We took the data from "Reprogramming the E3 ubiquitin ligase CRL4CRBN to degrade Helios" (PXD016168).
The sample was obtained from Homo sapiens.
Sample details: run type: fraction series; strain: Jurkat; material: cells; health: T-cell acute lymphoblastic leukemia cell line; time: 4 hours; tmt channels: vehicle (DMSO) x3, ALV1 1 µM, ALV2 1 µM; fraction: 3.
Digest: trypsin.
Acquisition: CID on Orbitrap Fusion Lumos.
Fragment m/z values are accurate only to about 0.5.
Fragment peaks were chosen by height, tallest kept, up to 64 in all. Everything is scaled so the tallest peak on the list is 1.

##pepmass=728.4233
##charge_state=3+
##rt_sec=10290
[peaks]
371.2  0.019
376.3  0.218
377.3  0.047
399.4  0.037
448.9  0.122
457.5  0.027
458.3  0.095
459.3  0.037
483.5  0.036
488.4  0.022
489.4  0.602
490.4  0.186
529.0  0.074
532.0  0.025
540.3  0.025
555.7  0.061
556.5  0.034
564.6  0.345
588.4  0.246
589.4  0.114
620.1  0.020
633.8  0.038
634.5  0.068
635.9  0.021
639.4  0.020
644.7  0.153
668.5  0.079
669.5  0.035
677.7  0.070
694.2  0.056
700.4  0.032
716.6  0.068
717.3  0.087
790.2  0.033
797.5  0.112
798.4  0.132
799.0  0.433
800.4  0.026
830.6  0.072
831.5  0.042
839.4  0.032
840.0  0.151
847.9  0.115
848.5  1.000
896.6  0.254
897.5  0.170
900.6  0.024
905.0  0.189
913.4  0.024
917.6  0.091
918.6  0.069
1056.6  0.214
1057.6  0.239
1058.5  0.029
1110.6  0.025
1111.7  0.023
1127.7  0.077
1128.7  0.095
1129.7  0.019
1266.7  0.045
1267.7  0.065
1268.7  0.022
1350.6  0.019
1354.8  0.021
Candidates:
1. [TMT6plex]-DIPIEVC[Carbamidomethyl]PISNQVLK[TMT6plex]: secure
Formula: C92[13C]8H169N21[15N]2O28S; Share of listed intensity explained: 54%; Backbone bonds with an ion: 11 of 14; Source protein: Adenosine deaminase 2 (ADA2, Q9NZK5); Observed mass: 2182.248 Da; Stretches of unproven order: D1-I2, P3-I4, P8-I9
Ion assignments: 376.3: y1, 489.4: y2, 588.4: y3, 716.6: y4, 830.6: y5, 917.6: y6, 1127.7: y8, 564.6: y8^2, 644.7: y9^2, 458.3: b2, 668.5: b4, 797.5: b5, 896.6: b6, 448.9: b6^2, 1056.6: b7, 529.0: b7^2, 1266.7: b9, 633.8: b9^2, 798.4: b12^2, 847.9: b13^2, 900.6: y6-NH3, 377.3: y1 isotope, 490.4: y2 isotope, 589.4: y3 isotope, 669.5: b4 isotope, 831.5: y5 isotope, 897.5: b6 isotope